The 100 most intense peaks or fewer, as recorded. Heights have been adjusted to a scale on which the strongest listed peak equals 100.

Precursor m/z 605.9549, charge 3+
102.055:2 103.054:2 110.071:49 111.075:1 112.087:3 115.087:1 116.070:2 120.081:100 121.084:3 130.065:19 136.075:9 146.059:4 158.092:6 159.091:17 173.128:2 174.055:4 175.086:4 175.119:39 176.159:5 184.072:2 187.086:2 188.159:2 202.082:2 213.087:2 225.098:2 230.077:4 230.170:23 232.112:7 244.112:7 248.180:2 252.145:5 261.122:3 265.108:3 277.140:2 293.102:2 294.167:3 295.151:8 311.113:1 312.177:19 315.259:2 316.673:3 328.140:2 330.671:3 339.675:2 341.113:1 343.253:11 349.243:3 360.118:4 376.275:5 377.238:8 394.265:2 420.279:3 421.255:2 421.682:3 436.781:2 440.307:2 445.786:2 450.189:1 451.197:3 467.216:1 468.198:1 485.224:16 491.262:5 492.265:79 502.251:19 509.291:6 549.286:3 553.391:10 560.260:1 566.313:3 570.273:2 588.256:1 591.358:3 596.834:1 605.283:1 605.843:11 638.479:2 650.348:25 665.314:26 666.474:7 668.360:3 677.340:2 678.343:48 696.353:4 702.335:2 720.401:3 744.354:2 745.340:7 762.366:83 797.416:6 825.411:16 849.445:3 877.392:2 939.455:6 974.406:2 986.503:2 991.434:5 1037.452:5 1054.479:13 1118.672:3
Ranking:
1. (tmt)-FDWFNDPYW(kyn)HR (confidence 90%)
Chemical formula: C85[13C]4H111N20[15N]O21
Calculated mass: 1814.8368 Da
Mass error: +3.3 ppm
Matched intensity: 76%
Species: Nematostella vectensis
Observed mass: 1814.843 Da
Identified fragments:
  175.119 y1
  312.177 y2
  502.251 y3
  665.314 y4
  762.366 y5
  877.392 y6
  991.434 y7
  377.238 b1
  492.265 b2
  678.343 b3
  825.411 b4
  939.455 b5
  1054.479 b6
  158.092 y1-NH3
  294.167 y2-H2O
  295.151 y2-NH3
  485.224 y3-NH3
  745.340 y5-NH3
  974.406 y7-NH3
  1037.452 b6-NH3
  349.243 a1
  650.348 a3
  797.416 a4
  202.082 ND-CO internal
  213.087 DP internal
  230.077 ND internal
  261.122 PY internal
  328.140 W(kyn)H internal
  451.197 PYW(kyn) internal
  588.256 PYW(kyn)H internal
  110.071 Imm-H
  112.087 Imm-R-NH3
  120.081 Imm-F
  136.075 Imm-Y
  159.091 Imm-W
  230.170 cleaved tag
  111.075 Imm-H isotope
  121.084 Imm-F isotope

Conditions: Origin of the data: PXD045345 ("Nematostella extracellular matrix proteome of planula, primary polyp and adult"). Species sampled: Nematostella vectensis. Enzyme used for proteolysis: trypsin. Spectra from Q Exactive.